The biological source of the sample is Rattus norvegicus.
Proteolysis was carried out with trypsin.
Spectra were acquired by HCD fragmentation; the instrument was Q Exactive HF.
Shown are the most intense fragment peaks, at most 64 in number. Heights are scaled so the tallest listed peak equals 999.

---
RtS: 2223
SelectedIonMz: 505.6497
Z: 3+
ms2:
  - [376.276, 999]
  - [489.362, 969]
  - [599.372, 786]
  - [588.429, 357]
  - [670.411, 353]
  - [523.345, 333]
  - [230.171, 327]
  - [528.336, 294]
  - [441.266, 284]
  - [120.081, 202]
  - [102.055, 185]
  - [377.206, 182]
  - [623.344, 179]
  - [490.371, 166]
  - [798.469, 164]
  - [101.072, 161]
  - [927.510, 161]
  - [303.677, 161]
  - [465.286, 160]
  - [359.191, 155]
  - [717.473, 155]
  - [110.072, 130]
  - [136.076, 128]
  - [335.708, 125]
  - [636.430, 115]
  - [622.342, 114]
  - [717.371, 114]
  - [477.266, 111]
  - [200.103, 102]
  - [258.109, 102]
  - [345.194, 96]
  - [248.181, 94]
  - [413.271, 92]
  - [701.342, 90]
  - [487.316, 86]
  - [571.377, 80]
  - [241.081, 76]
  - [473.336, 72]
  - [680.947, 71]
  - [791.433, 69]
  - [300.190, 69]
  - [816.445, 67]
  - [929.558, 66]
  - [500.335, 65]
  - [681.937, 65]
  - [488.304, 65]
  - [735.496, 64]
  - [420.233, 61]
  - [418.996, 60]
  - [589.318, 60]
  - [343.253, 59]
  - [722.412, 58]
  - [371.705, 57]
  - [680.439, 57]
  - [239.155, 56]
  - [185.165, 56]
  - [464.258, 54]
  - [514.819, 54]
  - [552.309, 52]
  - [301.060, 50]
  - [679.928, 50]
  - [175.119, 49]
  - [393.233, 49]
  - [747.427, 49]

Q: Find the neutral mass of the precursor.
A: That works out to 1513.927 Da: (m/z − 1.00728) × 3.

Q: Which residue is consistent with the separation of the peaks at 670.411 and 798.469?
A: A difference of 128.058 is observed; it matches glutamine (Q), residue mass 128.059.

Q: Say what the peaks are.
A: 101.072 = imm. Q | 102.055 = imm. E | 200.103 = internal-AQ | 230.171 = tag ion | 258.109 = internal-QE | 343.253 = b1 | 376.276 = y1 | 489.362 = y2 | 528.336 = b4 | 571.377 = a5 | 588.429 = y3 | 599.372 = b5 | 670.411 = b6 | 717.473 = y4 | 798.469 = b7 | 927.510 = b8

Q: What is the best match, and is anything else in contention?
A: [TMT6plex]-LGGAAAQEVIK[TMT6plex], near certain, 99%

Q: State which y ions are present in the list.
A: y1, y2, y3 and y4.

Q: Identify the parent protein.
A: NEDD8-activating enzyme E1 regulatory subunit (Nae1, Q9Z1A5), residues 497 to 507 (shared; other genes: 1).

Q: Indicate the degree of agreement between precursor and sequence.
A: The mass error is +2.6 ppm, as the calculated m/z is 505.6484.

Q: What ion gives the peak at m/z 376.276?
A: The peak at m/z 376.276 comes from y1, that is, the last residue (K), charge 1+.